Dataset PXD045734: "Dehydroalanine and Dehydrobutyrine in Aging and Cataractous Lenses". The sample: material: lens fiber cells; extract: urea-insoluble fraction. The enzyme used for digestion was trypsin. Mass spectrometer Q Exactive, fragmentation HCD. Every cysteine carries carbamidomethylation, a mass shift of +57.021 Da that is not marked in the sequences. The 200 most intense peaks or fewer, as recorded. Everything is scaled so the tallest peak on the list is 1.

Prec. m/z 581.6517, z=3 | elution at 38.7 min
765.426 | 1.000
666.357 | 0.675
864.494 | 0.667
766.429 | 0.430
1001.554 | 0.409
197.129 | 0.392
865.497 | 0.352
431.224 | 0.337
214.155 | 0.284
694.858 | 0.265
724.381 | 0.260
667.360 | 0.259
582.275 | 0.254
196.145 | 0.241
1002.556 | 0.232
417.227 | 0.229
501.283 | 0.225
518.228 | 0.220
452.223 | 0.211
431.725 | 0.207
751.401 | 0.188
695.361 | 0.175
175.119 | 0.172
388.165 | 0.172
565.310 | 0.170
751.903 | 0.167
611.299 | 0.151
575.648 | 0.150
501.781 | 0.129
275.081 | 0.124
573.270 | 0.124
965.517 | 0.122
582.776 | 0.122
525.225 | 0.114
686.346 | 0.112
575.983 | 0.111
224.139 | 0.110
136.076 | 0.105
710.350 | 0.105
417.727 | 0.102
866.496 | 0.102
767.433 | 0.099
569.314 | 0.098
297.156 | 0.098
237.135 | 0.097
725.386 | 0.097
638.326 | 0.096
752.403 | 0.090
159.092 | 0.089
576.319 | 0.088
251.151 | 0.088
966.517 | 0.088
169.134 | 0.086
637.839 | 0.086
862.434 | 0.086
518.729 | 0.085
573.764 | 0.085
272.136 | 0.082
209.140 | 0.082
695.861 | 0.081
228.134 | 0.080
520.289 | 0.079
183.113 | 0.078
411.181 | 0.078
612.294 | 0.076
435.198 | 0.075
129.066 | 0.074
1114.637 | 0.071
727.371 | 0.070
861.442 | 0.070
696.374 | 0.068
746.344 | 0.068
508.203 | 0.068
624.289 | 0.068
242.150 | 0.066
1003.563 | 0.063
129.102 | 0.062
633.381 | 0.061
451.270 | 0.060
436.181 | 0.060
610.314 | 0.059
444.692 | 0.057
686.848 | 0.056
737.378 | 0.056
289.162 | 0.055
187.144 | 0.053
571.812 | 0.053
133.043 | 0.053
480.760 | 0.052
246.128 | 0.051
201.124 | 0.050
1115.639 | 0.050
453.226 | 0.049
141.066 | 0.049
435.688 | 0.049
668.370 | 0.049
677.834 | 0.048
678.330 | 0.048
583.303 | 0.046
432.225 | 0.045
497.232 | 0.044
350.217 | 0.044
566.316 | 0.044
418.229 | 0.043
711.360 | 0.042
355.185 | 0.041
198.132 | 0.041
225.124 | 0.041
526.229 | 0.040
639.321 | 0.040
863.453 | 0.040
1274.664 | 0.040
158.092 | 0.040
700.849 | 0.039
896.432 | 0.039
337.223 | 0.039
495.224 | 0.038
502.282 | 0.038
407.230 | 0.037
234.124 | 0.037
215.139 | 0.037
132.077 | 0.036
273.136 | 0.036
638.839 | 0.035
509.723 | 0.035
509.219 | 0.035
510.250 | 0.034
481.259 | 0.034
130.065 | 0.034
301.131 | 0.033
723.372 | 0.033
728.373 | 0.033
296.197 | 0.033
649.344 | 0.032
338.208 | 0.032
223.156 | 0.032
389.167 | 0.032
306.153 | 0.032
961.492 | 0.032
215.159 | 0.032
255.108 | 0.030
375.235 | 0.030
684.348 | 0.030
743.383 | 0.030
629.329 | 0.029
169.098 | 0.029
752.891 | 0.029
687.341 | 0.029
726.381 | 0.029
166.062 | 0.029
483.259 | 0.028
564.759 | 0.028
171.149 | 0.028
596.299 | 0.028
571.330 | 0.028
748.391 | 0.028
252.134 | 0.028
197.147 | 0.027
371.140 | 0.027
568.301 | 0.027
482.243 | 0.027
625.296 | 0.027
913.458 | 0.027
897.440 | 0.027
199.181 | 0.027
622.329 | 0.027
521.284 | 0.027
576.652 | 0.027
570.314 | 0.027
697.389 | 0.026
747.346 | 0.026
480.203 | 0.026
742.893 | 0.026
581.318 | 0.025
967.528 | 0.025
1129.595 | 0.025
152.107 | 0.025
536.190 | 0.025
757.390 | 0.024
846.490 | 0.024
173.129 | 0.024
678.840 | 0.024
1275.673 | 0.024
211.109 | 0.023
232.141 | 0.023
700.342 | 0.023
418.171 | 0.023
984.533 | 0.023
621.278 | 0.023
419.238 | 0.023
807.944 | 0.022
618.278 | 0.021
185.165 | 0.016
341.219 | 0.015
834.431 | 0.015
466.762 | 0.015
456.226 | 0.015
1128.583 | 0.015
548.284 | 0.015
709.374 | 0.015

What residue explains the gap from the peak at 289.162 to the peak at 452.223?
Observed difference: 163.061. Matching residue: tyrosine (Y). Residue mass: 163.063.

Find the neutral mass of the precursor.
1741.933 Da = 3 × (m/z − 1.00728).

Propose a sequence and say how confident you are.
#1 QLLNCLHVVTLYNR (0.99)

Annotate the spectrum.
133.043: immonium C(cam)
136.076: immonium Y
158.092: y1-NH3
173.129: int VT-CO
175.119: y1
183.113: int VT-H2O
187.144: int TL-CO
197.129: int TL-H2O
198.132: int TL-H2O isotope
201.124: int VT
209.140: int HV-CO
214.155: a2
215.139: int TL
215.159: a2 isotope
223.156: int LH-CO
224.139: b2-H2O
225.124: b2-NH3
228.134: int LN
237.135: int HV
242.150: b2
251.151: int LH
272.136: y2-NH3
273.136: y2-NH3 isotope
275.081: int NC
289.162: y2
337.223: b3-H2O
338.208: b3-NH3
341.219: int LLN
350.217: int LHV
388.165: int LNC
389.167: int LNC isotope
411.181: int CLH
431.224: b7-H2O(2+)
431.725: b7-H2O(2+) isotope
432.225: b7-H2O(2+) 2nd isotope
435.198: y3-NH3
451.270: b4-H2O
452.223: y3
453.226: y3 isotope
480.760: b8-H2O(2+)
481.259: b8-H2O(2+) isotope
501.283: y8(2+)
501.781: y8(2+) isotope
502.282: y8(2+) 2nd isotope
510.250: int CLHV
525.225: int NCLH
526.229: int NCLH isotope
548.284: y4-NH3
565.310: y4
566.316: y4 isotope
575.648: parent-H2O(3+)
575.983: parent-H2O(3+) isotope
576.319: parent-H2O(3+) 2nd isotope
576.652: parent-H2O(3+) 3rd isotope
611.299: b5-H2O
629.329: y10-NH3(2+)
637.839: y10(2+)
666.357: y5
667.360: y5 isotope
686.346: y11-NH3(2+)
686.848: y11-NH3(2+) isotope
694.858: y11(2+)
695.361: y11(2+) isotope
695.861: y11(2+) 2nd isotope
724.381: b6-H2O
725.386: b6-H2O isotope
742.893: y12-NH3(2+)
751.401: y12(2+)
751.903: y12(2+) isotope
752.403: y12(2+) 2nd isotope
765.426: y6
766.429: y6 isotope
767.433: y6 2nd isotope
807.944: y13(2+)
846.490: y7-H2O
861.442: b7-H2O
864.494: y7
865.497: y7 isotope
866.496: y7 2nd isotope
961.492: b8-NH3
984.533: y8-NH3
1001.554: y8
1002.556: y8 isotope
1003.563: y8 2nd isotope
1114.637: y9
1115.639: y9 isotope
1274.664: y10
1275.673: y10 isotope

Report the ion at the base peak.
It is y6 at m/z 765.426: the last 6 residues (VTLYNR), charge 1+.